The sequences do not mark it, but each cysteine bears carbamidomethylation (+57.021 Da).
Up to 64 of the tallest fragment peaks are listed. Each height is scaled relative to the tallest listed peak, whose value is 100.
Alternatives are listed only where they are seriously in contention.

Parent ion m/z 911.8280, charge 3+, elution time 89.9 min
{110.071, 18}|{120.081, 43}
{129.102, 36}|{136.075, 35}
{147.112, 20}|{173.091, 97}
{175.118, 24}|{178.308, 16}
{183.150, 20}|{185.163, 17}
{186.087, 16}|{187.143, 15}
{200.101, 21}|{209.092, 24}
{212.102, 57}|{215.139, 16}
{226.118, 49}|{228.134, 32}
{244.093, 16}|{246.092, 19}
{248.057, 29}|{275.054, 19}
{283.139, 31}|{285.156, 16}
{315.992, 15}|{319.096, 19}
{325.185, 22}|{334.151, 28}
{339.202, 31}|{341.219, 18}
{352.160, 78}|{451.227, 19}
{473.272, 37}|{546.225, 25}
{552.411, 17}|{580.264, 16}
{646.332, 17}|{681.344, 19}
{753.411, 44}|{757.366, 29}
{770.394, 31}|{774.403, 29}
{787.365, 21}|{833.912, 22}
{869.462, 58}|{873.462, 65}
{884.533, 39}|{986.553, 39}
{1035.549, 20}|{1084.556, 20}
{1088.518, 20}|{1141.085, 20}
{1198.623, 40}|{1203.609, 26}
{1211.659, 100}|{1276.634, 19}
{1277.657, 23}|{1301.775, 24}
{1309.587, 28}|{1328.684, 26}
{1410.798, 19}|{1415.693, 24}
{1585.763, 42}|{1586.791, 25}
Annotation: y1 at 147.11 | y5 at 646.33 | y6 at 774.40 | y7 at 873.46 | y8 at 986.55 | y10 at 1211.66 | b7 at 770.39 | b8 at 869.46 | b11 at 1198.62 | y1-H2O at 129.10 | y6-NH3 at 757.37 | b12-H2O at 1277.66 | b14-NH3++ at 753.41 | b19-H2O++ at 1035.55 | internal-PNL at 325.19 | internal-LPQ at 339.20 | internal-QLV at 341.22
Peptide call: VAKEENVVLTDPNLPQLVQELQEK 90%
Precursor error: +0.9 ppm; Share of listed intensity explained: 33%; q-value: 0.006; Measured neutral mass: 2732.462 Da

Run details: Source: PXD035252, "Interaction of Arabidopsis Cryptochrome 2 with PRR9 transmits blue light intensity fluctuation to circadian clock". Derived from Arabidopsis thaliana. Conditions of this sample: genotype: PRR9:PRR9-GFP transgenic; material: seedlings; treatment: blue light 40 µmol m-2 s-1; time: 5 h blue light from ZT0 (ZT5); medium: MS medium with 3% sucrose; extract: GFP-Trap immunoprecipitation of PRR9-GFP, on-bead trypsin digest. Proteolytic enzyme: trypsin. Fragmentation by HCD; spectra measured on Orbitrap Fusion Lumos.